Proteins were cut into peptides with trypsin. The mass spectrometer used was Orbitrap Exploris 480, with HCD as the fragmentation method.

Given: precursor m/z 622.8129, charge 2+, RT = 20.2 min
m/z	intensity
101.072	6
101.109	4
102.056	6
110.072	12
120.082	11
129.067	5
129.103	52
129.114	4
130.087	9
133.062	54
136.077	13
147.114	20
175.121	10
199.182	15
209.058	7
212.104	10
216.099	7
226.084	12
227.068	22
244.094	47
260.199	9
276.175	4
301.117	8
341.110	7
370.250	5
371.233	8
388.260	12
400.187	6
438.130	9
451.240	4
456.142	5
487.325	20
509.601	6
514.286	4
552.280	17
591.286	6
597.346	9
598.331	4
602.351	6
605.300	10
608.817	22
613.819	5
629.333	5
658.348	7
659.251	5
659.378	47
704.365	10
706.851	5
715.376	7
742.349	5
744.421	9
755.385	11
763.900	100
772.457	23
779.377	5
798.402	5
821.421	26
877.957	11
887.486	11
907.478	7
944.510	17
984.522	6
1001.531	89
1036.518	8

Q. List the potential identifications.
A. DQGGDLGDVQIK (confidence 0.99)

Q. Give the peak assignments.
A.
ion	m/z
y1+	147.114
y2+	260.199
y3+	388.260
y4+	487.325
y5+	602.351
y6+	659.378
y7+	772.457
y8+	887.486
y9+	944.510
y10+	1001.531
b2+	244.094
b3+	301.117
y1-H2O+	129.103
y1-NH3+	130.087
y3-H2O+	370.250
y3-NH3+	371.233
b2-H2O+	226.084
b2-NH3+	227.068
b4-NH3+	341.110
b5-NH3+	456.142
a2+	216.099
int. GDVQ	400.187
imm Q	101.072
imm K	101.109

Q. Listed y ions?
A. y1, y2, y3, y4, y5, y6, y7, y8, y9 and y10.